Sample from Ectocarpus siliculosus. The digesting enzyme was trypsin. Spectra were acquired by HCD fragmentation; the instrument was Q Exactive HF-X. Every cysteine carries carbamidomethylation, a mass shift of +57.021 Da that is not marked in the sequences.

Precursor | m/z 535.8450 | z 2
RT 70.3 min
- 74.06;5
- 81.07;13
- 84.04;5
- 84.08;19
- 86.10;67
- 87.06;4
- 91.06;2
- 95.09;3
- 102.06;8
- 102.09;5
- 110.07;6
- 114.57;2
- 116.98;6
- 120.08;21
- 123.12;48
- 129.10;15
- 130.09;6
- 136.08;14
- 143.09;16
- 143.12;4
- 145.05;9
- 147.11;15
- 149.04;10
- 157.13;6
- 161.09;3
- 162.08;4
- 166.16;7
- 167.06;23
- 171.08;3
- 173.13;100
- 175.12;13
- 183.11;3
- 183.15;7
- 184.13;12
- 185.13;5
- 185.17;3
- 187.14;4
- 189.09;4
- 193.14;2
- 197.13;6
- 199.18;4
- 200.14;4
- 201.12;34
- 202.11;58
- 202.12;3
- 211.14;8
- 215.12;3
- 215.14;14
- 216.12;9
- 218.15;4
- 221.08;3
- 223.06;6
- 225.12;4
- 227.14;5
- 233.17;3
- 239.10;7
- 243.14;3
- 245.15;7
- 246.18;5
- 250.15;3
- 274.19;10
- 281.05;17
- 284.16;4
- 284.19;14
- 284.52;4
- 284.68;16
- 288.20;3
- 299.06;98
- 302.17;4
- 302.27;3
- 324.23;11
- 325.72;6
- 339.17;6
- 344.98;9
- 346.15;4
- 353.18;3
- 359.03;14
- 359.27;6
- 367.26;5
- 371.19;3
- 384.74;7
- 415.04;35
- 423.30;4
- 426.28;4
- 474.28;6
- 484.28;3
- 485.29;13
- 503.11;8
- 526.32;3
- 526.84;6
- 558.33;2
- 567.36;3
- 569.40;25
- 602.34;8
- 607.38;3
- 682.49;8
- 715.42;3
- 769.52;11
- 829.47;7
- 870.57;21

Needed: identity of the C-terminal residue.
K = lysine.

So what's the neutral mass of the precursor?
The neutral mass is 1069.675 Da, from (m/z − 1.00728) × 2.

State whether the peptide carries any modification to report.
No modifications to list.

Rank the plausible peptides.
SLTSLPILVK
Assignment confidence: 99%

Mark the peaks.
74.06 -> imm. T, 84.08 -> imm. K-NH3, 86.10 -> imm. L/I, 129.10 -> y(1)-H2O, 130.09 -> y(1)-NH3, 147.11 -> y(1), 173.13 -> a(2), 183.11 -> b(2)-H2O, 201.12 -> b(2), 202.12 -> b(2) M+1, 246.18 -> y(2), 284.16 -> b(3)-H2O, 302.17 -> b(3), 324.23 -> LPI internal, 359.27 -> y(3), 371.19 -> b(4)-H2O, 423.30 -> PILV internal, 526.84 -> p-H2O(2+), 569.40 -> y(5), 682.49 -> y(6), 769.52 -> y(7), 870.57 -> y(8)

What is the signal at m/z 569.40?
The ion at m/z 569.40 is y(5), corresponding to the last 5 residues (PILVK), charge 1+.

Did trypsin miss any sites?
No missed cleavages.